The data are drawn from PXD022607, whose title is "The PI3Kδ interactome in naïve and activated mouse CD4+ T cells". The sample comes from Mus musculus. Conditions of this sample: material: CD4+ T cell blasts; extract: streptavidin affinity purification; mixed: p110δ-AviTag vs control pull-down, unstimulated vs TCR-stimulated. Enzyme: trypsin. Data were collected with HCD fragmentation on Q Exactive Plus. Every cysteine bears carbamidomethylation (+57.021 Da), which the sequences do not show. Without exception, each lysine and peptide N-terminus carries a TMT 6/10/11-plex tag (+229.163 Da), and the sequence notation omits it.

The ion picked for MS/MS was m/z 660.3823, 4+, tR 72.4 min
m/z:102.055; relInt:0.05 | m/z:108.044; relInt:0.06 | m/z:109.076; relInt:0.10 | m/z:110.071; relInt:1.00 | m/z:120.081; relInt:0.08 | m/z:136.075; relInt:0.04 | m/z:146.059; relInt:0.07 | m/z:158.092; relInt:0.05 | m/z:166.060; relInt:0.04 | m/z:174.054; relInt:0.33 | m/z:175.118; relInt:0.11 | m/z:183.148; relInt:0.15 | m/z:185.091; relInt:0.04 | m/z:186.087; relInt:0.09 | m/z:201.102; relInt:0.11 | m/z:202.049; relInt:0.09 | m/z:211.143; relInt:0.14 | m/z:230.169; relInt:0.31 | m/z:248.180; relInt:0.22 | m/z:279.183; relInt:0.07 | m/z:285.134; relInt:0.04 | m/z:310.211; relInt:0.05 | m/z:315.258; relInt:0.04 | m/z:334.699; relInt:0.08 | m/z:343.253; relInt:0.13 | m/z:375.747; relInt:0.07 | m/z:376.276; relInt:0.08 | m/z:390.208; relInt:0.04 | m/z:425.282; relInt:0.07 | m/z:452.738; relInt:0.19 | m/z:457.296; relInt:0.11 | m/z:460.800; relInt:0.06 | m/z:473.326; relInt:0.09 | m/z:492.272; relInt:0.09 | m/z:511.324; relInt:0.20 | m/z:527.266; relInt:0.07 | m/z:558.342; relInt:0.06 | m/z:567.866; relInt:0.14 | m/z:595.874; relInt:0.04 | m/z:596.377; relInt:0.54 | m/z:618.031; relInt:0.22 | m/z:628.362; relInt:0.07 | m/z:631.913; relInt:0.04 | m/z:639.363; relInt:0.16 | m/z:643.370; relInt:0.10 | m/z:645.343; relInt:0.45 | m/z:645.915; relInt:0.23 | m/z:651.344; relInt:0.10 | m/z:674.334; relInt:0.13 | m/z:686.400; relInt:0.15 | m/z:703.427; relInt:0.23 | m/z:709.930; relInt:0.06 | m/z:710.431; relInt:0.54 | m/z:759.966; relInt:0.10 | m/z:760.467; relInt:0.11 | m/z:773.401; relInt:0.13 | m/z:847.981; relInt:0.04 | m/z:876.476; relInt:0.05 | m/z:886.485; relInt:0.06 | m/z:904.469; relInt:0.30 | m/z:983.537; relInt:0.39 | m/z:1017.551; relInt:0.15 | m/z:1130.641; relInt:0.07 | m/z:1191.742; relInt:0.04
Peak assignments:
ion	m/z
y1 +R	175.118
y3 +TN	390.208
y4 +H	527.266
y5 +F	674.334
y6 +V	773.401
y7 +L	886.485
y8 +P	983.537
y8^2+	492.272
b2^2+ +KY	375.747
b3^2+ +V	425.282
b4^2+ +A	460.800
b5^2+ +T	511.324
b6^2+ +L	567.866
b7 +G	1191.742
b7^2+	596.377
b8^2+ +V	645.915
b9^2+ +E	710.431
b10^2+ +V	759.966
y1-17	158.092
y18-18^2+	1017.551
internal PL-28	183.148
internal PL	211.143
internal FH	285.134
internal PLV	310.211
immonium E	102.055
immonium H	110.071
immonium F	120.081
immonium Y	136.075
tag ion	230.169
b10^2+ isotope	760.467
Best candidate: KYVATLGVEVHPLVFHTNR - 99%
PTMs: only the fixed ones | Theoretical neutral mass: 2637.5161 Da | Backbone bonds with an ion: 16 of 18 | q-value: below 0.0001 | Protein: GTP-binding nuclear protein Ran (Ran, P62827) | Position in protein: 38-56 | Protein's organism: Mus musculus | Neutral mass: 2637.500 Da